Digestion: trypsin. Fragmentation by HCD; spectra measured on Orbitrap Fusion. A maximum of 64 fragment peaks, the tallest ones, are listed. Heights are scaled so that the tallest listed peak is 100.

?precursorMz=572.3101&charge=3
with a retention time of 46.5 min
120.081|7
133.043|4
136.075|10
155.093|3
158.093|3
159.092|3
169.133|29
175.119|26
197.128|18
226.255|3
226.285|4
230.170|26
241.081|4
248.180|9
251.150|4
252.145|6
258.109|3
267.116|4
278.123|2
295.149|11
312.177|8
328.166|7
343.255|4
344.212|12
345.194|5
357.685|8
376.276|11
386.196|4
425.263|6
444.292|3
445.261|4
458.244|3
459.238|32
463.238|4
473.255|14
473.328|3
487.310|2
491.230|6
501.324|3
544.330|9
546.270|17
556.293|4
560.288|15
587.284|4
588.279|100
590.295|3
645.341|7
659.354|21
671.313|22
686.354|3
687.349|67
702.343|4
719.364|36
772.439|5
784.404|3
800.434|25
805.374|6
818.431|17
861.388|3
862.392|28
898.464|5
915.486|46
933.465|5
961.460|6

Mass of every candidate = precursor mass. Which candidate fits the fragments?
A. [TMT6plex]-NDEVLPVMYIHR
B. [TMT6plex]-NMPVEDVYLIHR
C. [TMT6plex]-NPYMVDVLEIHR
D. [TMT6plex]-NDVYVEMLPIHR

A
b and y ions matched in the spectrum: 13 for A, 5 for B, 6 for C and 6 for D.

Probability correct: 99%
Ion assignments:
175.12	y_1
312.18	y_2
425.26	y_3
719.36	y_5
818.43	y_6
915.49	y_7
458.24	y_7^2+
686.35	y_11^2+
344.21	b_1
459.24	b_2
588.28	b_3
687.35	b_4
800.43	b_5
158.09	y_1-NH3
295.15	y_2-NH3
702.34	y_5-NH3
898.46	y_7-NH3
560.29	a_3
659.35	a_4
772.44	a_5
169.13	int(PV-CO)
197.13	int(PV)
251.15	int(IH)
328.17	int(PVM)
491.23	int(PVMY)
136.08	imm(Y)
230.17	whole tag